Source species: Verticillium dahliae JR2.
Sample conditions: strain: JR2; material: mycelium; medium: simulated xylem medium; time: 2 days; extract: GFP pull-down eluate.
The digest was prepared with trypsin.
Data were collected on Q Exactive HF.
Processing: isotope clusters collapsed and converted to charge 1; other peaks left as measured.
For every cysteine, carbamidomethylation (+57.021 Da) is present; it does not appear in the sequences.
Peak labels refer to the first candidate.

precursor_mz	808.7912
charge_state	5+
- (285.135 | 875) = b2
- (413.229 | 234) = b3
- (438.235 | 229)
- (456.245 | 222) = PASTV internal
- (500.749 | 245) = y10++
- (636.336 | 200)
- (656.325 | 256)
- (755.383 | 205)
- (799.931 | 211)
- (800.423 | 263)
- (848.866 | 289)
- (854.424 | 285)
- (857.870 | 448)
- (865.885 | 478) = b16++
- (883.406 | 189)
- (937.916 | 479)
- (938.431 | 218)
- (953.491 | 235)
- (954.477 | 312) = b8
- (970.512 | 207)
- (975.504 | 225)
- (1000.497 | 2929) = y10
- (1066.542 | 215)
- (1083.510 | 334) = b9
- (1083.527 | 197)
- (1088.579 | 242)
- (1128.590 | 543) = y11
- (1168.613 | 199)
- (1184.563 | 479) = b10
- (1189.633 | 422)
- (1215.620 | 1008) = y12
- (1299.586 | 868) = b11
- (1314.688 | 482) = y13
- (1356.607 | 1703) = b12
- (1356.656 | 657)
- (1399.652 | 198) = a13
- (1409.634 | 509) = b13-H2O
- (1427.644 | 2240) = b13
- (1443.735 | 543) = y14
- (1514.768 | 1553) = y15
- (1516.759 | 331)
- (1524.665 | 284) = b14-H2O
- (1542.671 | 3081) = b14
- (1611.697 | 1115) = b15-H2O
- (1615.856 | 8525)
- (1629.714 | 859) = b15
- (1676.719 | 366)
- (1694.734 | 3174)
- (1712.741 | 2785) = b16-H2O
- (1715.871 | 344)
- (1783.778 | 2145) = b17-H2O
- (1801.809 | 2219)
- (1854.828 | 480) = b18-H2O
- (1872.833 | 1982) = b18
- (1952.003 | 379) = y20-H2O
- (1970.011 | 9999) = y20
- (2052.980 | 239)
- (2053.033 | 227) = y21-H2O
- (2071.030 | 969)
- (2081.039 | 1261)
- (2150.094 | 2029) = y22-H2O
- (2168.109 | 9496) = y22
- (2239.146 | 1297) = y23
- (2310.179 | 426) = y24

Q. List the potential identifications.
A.
  FHKPTVEDETDGADSTAAPTPASTVAEVSKPAAEEASTPK (confidence 0.99)

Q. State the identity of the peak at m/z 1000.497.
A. It is y10 at m/z 1000.497: the last 10 residues (PAAEEASTPK), charge 1+.

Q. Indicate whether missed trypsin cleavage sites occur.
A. Zero missed sites.

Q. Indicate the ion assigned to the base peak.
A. The peak at m/z 1970.011 is assigned to y20, which represents the last 20 residues (PASTVAEVSKPAAEEASTPK), charge 1+.